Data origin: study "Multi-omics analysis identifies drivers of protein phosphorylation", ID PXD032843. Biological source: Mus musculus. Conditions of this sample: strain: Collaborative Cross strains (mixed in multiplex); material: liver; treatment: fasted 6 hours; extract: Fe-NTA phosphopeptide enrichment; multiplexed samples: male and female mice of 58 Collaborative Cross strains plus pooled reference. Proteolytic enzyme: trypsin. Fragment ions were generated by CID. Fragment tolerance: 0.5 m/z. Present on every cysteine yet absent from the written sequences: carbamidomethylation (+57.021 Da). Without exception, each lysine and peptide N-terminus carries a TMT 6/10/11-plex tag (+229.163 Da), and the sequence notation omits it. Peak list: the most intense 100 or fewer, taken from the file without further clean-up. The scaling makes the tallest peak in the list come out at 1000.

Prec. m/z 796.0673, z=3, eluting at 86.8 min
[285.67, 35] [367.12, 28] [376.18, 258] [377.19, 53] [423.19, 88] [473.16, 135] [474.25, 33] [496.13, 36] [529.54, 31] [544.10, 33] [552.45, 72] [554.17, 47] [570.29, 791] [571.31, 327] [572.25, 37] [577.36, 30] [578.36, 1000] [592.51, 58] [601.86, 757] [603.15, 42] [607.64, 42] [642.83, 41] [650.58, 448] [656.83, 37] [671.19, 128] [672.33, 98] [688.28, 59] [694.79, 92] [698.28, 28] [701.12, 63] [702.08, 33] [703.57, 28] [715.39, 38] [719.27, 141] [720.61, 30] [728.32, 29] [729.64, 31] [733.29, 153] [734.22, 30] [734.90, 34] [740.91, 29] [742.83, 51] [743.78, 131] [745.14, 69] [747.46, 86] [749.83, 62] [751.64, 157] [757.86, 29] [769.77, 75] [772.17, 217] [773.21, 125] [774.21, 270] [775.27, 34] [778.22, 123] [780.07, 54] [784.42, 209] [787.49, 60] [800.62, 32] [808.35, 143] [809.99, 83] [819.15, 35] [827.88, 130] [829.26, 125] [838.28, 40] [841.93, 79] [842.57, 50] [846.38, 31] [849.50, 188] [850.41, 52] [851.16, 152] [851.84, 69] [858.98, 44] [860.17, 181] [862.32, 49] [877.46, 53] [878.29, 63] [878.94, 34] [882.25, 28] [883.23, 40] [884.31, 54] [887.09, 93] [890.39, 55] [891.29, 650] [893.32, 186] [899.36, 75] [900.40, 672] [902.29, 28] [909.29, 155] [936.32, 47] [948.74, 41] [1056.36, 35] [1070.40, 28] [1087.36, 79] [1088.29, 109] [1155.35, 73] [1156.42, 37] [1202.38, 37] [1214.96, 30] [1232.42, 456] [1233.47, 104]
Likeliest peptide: RFS(ph)VQEQDWETTPPK (prob. 0.80); RFSVQEQDWETT(ph)PPK (prob. 0.10)
Same sequence; the site is what is uncertain.
Protein: Ribosomal RNA small subunit methyltransferase NEP1 (Emg1, O35130) | Protein's organism: Mus musculus
Explained peaks (best match):
570.29: y(3)
601.86: y(8)++
900.40: b(12)-NH3++ or b(12)-H2O++
650.58: b(8)++
571.31: y(3) isotope
376.18: y(1)
909.29: b(5)-H2O or b(12)++
808.35: b(10)++
473.16: y(2)
743.78: b(9)++
671.19: y(4)
829.26: b(5)-H3PO4
1087.36: y(7)
878.29: y(13)-H3PO4++
884.31: y(6)-NH3
377.19: y(1) isotope
1056.36: b(6)
474.25: y(2) isotope